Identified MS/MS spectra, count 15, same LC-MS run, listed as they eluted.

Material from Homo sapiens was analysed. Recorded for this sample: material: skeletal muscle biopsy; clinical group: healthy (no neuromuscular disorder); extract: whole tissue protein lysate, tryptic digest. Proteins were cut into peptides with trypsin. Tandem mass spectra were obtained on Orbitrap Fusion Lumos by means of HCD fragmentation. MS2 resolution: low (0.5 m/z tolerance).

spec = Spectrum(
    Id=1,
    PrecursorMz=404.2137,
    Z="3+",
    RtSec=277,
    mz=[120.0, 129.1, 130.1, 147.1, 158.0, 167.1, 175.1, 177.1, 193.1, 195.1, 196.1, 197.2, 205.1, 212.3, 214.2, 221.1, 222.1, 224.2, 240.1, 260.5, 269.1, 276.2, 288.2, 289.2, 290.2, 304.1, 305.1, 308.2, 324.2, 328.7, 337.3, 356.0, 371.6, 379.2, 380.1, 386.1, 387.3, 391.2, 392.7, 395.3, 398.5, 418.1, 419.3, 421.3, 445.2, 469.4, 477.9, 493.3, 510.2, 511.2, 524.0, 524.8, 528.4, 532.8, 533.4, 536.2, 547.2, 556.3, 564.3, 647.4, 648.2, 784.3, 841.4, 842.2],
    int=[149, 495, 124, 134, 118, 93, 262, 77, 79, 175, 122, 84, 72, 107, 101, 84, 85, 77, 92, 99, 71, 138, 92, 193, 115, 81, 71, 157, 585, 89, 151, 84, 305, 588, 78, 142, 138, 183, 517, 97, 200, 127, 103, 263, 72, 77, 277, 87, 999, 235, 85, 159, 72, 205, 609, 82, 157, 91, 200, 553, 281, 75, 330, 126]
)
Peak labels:
129.1	b2^2
175.1	y1
214.2	b4^2
240.1	b2-17
304.1	y2-18
324.2	y5^2
379.2	y3
380.1	y3+i
392.7	y6^2
398.5	precursor-18^3
421.3	y7^2
445.2	b8^2
477.9	y8^2
510.2	y4
511.2	y4+i
564.3	b5
647.4	y5
648.2	y5+i
784.3	y6
841.4	y7
842.2	y7+i
Best hit: KQLGHHMGFR, 99%
PTMs: none | Elemental formula: C53H83N19O12S | Matched intensity: 54% | Protein's organism: Homo sapiens

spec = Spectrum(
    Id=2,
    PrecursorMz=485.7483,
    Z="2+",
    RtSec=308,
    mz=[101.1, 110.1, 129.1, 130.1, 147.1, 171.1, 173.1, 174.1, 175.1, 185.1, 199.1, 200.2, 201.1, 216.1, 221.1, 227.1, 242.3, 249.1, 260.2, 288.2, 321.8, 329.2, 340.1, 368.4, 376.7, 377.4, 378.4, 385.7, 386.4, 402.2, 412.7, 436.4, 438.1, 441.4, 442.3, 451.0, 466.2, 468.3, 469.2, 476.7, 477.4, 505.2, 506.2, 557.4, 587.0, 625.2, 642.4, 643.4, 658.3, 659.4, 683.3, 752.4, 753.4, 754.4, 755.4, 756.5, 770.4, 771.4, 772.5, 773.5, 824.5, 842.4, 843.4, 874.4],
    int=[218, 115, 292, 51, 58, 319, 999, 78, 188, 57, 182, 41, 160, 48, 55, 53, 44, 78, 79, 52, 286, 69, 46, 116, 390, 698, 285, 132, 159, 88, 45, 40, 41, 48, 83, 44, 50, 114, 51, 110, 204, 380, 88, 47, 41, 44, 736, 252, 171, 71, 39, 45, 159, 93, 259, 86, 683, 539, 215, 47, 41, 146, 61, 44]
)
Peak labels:
110.1	immonium H
173.1	a2
175.1	y1
201.1	b2
288.2	y2
321.8	y5^2
329.2	b3
385.7	y6^2
402.2	y3
442.3	y7^2
466.2	b4
476.7	precursor-18^2
505.2	y4
506.2	y4+i
642.4	y5
643.4	y5+i
683.3	b6
752.4	y6-18
753.4	y6-17
754.4	y6-17+i
770.4	y6
Best hit: SIQHCNIR, 90%
Protein's organism: Homo sapiens

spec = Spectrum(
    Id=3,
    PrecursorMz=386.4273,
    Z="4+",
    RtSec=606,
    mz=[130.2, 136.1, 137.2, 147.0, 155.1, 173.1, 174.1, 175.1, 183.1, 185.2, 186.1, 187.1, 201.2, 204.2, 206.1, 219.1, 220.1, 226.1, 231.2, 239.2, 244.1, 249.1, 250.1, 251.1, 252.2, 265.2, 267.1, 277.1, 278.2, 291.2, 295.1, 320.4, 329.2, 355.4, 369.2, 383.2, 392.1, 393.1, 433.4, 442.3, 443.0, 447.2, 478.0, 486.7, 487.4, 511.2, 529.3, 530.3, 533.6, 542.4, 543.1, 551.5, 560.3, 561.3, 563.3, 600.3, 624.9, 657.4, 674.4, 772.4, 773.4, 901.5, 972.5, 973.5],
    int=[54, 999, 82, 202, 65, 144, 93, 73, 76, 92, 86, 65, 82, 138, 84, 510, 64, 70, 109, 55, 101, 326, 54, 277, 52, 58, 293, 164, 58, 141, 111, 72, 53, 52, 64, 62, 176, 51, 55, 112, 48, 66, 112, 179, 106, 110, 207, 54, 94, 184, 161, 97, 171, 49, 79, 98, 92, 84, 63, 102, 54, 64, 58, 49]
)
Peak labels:
136.1	immonium Y
147.0	y1
204.2	y2
265.2	y5^2
267.1	a2
277.1	b2-18
291.2	y3
295.1	b2
329.2	y6^2
392.1	y4
393.1	y4+i
442.3	b3 or y8-18^2
486.7	y9^2
511.2	y5-18
529.3	y5
530.3	y5+i
542.4	y10-18^2
551.5	y10^2
624.9	y11^2
657.4	y6
772.4	y7
773.4	y7+i
901.5	y8
972.5	y9
Best hit: YMFEAEDKHTSGK, 99%
PTMs: none | Elemental formula: C67H99N17O23S | Matched intensity: 48% | Protein's organism: Homo sapiens

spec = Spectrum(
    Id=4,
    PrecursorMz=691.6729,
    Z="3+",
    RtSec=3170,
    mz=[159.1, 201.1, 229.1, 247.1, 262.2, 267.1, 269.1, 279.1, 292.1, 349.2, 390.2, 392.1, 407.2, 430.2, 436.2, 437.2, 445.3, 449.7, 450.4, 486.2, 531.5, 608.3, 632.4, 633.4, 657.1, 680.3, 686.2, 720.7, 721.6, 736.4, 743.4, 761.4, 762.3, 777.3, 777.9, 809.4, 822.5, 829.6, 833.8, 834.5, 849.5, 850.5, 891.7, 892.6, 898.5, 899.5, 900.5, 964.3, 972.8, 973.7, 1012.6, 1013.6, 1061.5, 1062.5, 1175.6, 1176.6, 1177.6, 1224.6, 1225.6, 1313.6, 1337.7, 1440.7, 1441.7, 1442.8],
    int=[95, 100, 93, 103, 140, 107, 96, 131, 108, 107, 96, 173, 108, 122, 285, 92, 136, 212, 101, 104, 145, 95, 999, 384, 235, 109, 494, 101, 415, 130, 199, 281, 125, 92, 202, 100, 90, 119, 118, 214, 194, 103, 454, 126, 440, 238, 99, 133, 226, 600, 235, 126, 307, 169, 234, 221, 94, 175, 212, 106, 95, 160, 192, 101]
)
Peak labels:
262.2	y2
292.1	b2
349.2	y3
390.2	b3-17
407.2	b3
436.2	y4
437.2	y4+i
449.7	y8^2
531.5	y9^2
632.4	y6
657.1	b10^2
721.6	b11^2
736.4	b6
743.4	y7-18
761.4	y7
762.3	y7+i
777.3	y13^2
849.5	b7
850.5	b7+i
891.7	y15^2
898.5	y8
899.5	y8+i
1012.6	b8
1013.6	b8+i
1061.5	y9
1062.5	y9+i
1175.6	b9
1224.6	y10
1337.7	y11
1440.7	y12
1441.7	b11
1442.8	b11+i
Best hit: KYDLLCLYYHEPVSSDK, 90%
Protein's organism: Homo sapiens

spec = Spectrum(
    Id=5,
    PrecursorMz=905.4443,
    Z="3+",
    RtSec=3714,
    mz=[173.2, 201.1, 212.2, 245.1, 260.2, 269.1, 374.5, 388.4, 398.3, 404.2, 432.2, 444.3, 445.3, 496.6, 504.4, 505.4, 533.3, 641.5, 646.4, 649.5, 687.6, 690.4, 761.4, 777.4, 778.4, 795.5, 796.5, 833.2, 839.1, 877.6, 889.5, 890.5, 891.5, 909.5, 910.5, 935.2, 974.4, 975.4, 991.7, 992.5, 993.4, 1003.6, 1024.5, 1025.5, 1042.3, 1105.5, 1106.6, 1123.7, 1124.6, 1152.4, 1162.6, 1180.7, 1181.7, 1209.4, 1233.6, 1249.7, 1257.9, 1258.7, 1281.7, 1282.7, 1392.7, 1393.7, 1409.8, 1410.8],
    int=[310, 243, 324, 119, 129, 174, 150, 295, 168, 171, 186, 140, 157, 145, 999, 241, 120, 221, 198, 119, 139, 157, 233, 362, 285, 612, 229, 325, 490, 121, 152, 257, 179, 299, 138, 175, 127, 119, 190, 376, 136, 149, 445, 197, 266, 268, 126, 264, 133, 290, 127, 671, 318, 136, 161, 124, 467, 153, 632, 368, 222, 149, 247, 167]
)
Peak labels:
173.2	a2
201.1	b2
260.2	y2
398.3	y7^2
504.4	y4
505.4	y4+i
641.5	y5 or y12^2
777.4	y7-18
795.5	y7
839.1	y23^3
877.6	y16^2
909.5	y8
910.5	y8+i
935.2	y17^2
991.7	y18^2
1024.5	y9
1025.5	y9+i
1042.3	y19^2
1123.7	y10
1124.6	y10+i
1152.4	y21^2
1162.6	y11-18
1180.7	y11
1181.7	y11+i
1209.4	y22^2
1257.9	y23^2
1281.7	y12
1282.7	y12+i
1392.7	y13-17
1393.7	y13-17+i
1409.8	y13
1410.8	y13+i
Best hit: VTPNGYTLDQCIQTGVDNPGHPFIK, 90%
Protein's organism: Homo sapiens

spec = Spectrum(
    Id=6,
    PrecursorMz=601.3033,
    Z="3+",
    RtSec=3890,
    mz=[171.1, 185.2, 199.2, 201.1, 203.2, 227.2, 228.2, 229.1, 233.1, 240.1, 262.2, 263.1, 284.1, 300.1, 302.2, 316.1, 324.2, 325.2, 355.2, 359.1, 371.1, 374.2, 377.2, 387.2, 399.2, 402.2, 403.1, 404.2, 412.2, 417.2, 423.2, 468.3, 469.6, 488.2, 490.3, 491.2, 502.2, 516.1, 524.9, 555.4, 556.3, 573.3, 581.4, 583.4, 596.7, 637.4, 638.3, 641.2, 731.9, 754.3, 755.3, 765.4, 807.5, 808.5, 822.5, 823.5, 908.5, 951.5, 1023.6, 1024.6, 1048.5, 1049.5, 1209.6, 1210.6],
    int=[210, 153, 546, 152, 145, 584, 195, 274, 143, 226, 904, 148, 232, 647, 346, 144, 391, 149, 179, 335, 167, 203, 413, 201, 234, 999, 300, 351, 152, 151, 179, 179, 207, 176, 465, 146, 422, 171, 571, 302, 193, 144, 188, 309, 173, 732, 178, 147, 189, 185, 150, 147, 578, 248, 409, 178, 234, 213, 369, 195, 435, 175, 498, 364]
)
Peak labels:
171.1	b2
201.1	y2-17
355.2	y3
404.2	y10^3 or y7^2
468.3	y4
581.4	y5
807.5	y7
808.5	y7+i
908.5	y8
1023.6	y9
1024.6	y9+i
1209.6	y10
1210.6	y10+i
Best hit: GIGCYVWDTPEILHAK, 90%
Protein's organism: Homo sapiens

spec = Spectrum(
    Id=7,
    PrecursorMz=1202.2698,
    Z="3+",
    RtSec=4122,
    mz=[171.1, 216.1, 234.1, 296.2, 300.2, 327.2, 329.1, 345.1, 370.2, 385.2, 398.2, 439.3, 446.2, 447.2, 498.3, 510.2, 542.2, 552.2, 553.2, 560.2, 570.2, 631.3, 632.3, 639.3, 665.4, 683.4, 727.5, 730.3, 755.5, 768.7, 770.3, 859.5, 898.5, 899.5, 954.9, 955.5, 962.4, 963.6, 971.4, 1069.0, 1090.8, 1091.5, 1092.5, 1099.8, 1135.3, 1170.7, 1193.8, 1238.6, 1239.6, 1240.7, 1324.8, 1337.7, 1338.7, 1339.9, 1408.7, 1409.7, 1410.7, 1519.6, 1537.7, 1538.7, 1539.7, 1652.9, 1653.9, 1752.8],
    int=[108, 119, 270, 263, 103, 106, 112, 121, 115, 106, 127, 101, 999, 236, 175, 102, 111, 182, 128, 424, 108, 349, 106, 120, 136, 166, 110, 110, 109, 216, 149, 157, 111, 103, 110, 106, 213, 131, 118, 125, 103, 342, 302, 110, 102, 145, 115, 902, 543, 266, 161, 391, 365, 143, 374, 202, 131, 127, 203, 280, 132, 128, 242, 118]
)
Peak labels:
216.1	y2-18
234.1	y2
296.2	b3-18
385.2	b4
446.2	y4
447.2	y4+i
498.3	b11^2
560.2	y5
631.3	y6
632.3	y6+i
665.4	b8-18
683.4	b8
730.3	y7
859.5	y8
898.5	b10
962.4	y9
963.6	y9+i
1091.5	y10
1238.6	y11
1239.6	y11+i
1324.8	b14
1337.7	y12
1338.7	y12+i
1408.7	y13
1409.7	y13+i
1537.7	y14
1652.9	b17
1752.8	y16
Best hit: LTVAGGAISKPLTDQTVAESQEAVFECEVANPDSK, 90%
Protein's organism: Homo sapiens

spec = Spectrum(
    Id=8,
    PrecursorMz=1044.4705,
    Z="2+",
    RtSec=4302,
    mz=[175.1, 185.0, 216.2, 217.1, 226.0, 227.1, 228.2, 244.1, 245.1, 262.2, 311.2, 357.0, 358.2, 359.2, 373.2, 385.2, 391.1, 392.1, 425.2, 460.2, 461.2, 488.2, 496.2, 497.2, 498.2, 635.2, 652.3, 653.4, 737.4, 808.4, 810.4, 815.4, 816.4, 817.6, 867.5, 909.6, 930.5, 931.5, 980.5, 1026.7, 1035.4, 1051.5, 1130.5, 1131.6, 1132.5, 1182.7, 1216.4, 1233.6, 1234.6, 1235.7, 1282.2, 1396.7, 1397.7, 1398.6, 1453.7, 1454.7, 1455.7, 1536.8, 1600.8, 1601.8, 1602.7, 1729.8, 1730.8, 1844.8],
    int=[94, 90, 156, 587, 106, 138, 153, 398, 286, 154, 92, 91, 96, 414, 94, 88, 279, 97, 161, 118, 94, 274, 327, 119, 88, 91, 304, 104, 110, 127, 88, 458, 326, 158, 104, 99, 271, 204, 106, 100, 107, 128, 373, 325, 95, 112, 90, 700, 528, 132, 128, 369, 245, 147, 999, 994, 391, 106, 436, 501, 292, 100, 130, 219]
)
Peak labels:
175.1	y1
217.1	a2
227.1	b2-18
228.2	b2-17
262.2	y2
359.2	b3
425.2	y3
460.2	a4
488.2	b4
496.2	y4
497.2	y4+i
635.2	b5
652.3	y6
653.4	y6+i
815.4	y7
930.5	y8
931.5	y8+i
1035.4	precursor-18^2
1130.5	y10
1131.6	y10+i
1233.6	y11
1234.6	y11+i
1396.7	y12
1397.7	y12+i
1453.7	y13
1454.7	y13+i
1600.8	y14
1601.8	y14+i
1729.8	y15
1730.8	y15+i
Best hit: MINEFGYCSLDYGVAYSR, 90%
Protein's organism: Homo sapiens

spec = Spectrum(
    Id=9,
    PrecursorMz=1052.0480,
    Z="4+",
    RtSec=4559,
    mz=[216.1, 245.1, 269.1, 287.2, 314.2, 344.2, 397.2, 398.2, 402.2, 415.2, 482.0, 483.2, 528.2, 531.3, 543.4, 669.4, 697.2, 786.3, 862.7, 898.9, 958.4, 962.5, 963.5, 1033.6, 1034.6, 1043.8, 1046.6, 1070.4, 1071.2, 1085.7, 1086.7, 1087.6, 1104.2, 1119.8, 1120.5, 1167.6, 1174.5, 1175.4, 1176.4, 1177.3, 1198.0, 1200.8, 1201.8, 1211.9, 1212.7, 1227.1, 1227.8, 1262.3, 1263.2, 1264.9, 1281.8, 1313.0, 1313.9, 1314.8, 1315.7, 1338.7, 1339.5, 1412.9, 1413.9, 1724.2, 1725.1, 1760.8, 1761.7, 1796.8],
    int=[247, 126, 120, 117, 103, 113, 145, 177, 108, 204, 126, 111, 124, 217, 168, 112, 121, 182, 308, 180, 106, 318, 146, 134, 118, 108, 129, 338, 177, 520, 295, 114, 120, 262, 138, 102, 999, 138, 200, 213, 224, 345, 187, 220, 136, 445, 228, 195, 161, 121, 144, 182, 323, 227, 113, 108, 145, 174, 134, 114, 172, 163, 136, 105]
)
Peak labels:
216.1	b2
269.1	b3-18
287.2	b3
344.2	b4
397.2	b5-18
398.2	b5-17
415.2	b5
528.2	b6
531.3	y5
543.4	y10^2
669.4	b8-17
862.7	y16^2
962.5	y18^2
1085.7	y10
1086.7	y10+i
1200.8	y11
1201.8	y11+i
1227.1	y34^3
1313.9	y12
1314.8	y12+i
1412.9	y13
1413.9	y13+i
1724.2	y16
1760.8	y32^2
Best hit: NTAGAISAPSESTETIICKDEYEAPTIVLDPTIKDGLTIK, 90%
Protein's organism: Homo sapiens

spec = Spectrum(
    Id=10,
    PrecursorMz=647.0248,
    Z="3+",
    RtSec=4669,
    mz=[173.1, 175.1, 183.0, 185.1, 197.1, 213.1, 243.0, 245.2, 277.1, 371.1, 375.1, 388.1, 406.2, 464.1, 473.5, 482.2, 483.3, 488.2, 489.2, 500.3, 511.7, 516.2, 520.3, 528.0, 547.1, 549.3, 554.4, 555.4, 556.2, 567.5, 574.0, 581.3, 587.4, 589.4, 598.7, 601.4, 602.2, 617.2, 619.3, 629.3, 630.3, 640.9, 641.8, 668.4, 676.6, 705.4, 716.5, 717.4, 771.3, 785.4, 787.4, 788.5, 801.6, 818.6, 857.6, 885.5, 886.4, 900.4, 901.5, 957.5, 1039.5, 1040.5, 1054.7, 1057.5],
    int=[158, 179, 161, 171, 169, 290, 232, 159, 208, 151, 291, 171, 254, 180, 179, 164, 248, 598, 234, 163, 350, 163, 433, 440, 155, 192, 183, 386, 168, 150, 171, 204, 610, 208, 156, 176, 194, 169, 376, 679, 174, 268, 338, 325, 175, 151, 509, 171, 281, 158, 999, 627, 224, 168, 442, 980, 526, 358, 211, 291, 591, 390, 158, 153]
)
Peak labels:
175.1	y1
375.1	y3
488.2	y4
489.2	y4+i
520.3	b9^2
528.0	y10^2
555.4	b4
587.4	y5
668.4	b5
716.5	y6
717.4	y6+i
771.3	b6
787.4	y7
788.5	y7+i
818.6	b15^2
885.5	b7
886.4	b7+i
900.4	y8
901.5	y8+i
957.5	y9
1039.5	b9
1040.5	b9+i
1054.7	y10
Best hit: RWLVLCNPGLAEVIAER, 90%
Protein's organism: Homo sapiens

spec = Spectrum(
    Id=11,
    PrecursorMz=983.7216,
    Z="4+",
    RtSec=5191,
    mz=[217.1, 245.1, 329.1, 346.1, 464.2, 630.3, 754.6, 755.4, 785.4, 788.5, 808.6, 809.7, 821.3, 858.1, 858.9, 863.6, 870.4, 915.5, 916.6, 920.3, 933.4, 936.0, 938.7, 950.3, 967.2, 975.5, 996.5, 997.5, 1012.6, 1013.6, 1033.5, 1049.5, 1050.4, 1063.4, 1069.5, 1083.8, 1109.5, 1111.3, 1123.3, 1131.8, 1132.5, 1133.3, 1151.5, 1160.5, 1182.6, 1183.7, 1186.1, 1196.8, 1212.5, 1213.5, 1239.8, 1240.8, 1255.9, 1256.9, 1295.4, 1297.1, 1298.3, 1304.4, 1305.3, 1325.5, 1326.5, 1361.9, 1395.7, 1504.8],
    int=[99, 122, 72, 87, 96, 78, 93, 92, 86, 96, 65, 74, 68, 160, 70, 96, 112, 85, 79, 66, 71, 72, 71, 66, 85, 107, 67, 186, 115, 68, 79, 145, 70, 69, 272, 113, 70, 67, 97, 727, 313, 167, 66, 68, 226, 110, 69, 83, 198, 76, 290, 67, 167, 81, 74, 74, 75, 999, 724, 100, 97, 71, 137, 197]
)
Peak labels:
755.4	y7-18
785.4	b14^2
788.5	y22^3
808.6	y15^2
821.3	b8
858.1	y16^2
870.4	y8
915.5	y17^2
920.3	b9
997.5	y18^2
1049.5	b10
1050.4	b10+i
1083.8	y10
1109.5	b20^2
1131.8	y21^2
1212.5	b11
1213.5	b11+i
1255.9	y23^2
1295.4	y24-18^2
1304.4	y24^2
1325.5	b12
1326.5	b12+i
Best hit: DNKDGSCTVEYIPFTPGDYDVNITFGGRPIPGSPFR, 90%
Protein's organism: Homo sapiens

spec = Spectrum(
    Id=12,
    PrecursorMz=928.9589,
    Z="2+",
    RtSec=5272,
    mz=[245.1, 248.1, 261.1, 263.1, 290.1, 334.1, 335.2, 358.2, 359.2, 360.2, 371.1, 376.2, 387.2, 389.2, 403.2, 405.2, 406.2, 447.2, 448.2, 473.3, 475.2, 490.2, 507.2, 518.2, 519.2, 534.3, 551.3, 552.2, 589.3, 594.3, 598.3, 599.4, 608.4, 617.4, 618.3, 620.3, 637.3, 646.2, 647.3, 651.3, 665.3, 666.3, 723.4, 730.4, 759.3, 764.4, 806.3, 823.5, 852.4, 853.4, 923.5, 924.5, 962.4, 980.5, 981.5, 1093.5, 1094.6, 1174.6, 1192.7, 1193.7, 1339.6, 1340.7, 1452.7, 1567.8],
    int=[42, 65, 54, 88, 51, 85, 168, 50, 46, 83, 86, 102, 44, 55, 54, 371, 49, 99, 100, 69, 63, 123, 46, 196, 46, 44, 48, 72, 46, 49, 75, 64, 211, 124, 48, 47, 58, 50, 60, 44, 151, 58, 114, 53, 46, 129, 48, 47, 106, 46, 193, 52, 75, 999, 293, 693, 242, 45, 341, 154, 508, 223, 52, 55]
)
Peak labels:
248.1	y2
290.1	b3
335.2	y3
387.2	b4-18
405.2	b4
406.2	b4+i
448.2	y4
490.2	a5
518.2	b5
519.2	b5+i
534.3	y5-17
551.3	y5
608.4	y6
637.3	a6
647.3	b6-18
665.3	b6
666.3	b6+i
723.4	y7
764.4	b7
852.4	y8
853.4	y8+i
923.5	y9
924.5	y9+i
962.4	y10-18
980.5	y10
981.5	y10+i
1093.5	y11
1094.6	y11+i
1174.6	y12-18
1192.7	y12
1193.7	y12+i
1339.6	y13
1340.7	y13+i
1452.7	y14
1567.8	y15
Best hit: AAFDIFVLGAEDGCISTK, 90%
Protein's organism: Homo sapiens

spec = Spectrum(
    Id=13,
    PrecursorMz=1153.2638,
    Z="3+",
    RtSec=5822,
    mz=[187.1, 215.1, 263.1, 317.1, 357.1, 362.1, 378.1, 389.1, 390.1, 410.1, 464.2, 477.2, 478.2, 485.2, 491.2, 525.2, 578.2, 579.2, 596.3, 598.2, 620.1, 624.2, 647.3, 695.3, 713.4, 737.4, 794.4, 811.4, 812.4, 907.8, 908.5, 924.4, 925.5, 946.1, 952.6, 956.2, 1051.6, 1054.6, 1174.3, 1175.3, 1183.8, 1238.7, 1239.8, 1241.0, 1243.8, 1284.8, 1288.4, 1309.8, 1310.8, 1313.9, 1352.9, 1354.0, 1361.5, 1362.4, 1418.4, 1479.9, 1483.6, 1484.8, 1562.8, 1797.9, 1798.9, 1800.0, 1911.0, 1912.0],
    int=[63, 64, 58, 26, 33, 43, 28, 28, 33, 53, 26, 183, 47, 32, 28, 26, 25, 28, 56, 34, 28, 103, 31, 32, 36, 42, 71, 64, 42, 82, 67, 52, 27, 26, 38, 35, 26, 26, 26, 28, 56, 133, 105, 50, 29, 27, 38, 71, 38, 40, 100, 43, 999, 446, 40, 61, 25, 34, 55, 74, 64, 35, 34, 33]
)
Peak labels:
187.1	a2
215.1	b2
362.1	b3
477.2	b4
478.2	b4+i
596.3	a5
624.2	b5
695.3	y7-18
713.4	y7
737.4	b6
907.8	y27^3
956.2	y19^2
1054.6	y10
1174.3	y23-18^2
1238.7	y12
1239.8	y12+i
1309.8	y13
1310.8	y13+i
1352.9	y27-17^2
1361.5	y27^2
1479.9	y15
1797.9	y18
1798.9	y18+i
1911.0	y19
1912.0	y19+i
Best hit: DVFDFIPGSDQLNVISCQGLAPSQGRPGLSLVK, 90%
Protein's organism: Homo sapiens

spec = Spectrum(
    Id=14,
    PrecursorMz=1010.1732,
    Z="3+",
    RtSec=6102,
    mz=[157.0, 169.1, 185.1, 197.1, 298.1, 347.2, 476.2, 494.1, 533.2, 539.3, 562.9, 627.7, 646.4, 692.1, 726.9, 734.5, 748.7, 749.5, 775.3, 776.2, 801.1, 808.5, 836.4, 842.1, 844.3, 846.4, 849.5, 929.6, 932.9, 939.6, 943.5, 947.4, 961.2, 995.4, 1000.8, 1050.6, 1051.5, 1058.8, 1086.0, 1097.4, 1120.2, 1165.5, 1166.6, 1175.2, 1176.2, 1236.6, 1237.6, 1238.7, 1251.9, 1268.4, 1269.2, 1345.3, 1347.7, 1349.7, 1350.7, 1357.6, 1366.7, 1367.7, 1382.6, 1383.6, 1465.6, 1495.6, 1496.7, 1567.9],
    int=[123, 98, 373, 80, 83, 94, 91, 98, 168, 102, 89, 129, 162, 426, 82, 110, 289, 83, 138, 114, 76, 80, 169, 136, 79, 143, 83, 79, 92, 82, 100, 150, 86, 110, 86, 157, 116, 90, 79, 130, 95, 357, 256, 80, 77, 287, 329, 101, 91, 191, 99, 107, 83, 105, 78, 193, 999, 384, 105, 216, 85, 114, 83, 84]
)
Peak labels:
157.0	a2
185.1	b2
298.1	b3
347.2	y3
476.2	y4
533.2	y5
646.4	y6
775.3	y7
808.5	a7
836.4	b7
846.4	y8
929.6	y9-18
947.4	y9
1050.6	y10
1051.5	y10+i
1097.4	y20^2
1165.5	y11
1166.6	y11+i
1175.2	y21^2
1236.6	y12
1268.4	y22^2 or b23-18^2
1349.7	y13
1350.7	y13+i
Best hit: LALPVWRPPDFEEELADCTAELGETVK, 90%
Protein's organism: Homo sapiens

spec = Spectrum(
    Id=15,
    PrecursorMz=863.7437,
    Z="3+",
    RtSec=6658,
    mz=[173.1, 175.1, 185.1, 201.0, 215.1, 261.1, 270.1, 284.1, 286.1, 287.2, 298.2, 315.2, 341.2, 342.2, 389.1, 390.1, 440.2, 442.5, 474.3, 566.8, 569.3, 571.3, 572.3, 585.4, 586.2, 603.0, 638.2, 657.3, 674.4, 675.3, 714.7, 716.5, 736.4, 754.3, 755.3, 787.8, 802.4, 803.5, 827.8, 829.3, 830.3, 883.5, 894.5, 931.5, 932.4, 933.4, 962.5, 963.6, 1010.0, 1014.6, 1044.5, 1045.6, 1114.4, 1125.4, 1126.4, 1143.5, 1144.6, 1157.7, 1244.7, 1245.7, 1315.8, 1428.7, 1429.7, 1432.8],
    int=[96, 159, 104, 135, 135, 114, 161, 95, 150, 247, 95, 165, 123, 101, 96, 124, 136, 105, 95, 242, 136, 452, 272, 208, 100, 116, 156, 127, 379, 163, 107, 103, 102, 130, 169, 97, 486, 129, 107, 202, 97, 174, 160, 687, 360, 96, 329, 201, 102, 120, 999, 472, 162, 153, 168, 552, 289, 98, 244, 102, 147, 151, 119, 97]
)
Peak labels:
175.1	y1
287.2	a2
298.2	b2-17
315.2	b2
474.3	y4
571.3	y5
638.2	b6-17 or b11^2
657.3	y6-17
674.4	y6
675.3	y6+i
736.4	b7-18
754.3	b7
802.4	y7
803.5	y7+i
883.5	b8
894.5	b16^2
931.5	y8
932.4	y8+i
1010.0	b18^2
1044.5	y9
1045.6	y9+i
1125.4	b10-18
1126.4	b10-17
1143.5	b10 or y10
1244.7	y11
1245.7	y11+i
1315.8	y12
Best hit: QWPGDAVEMEMATVLEQCPSIVR, 90%
Protein's organism: Homo sapiens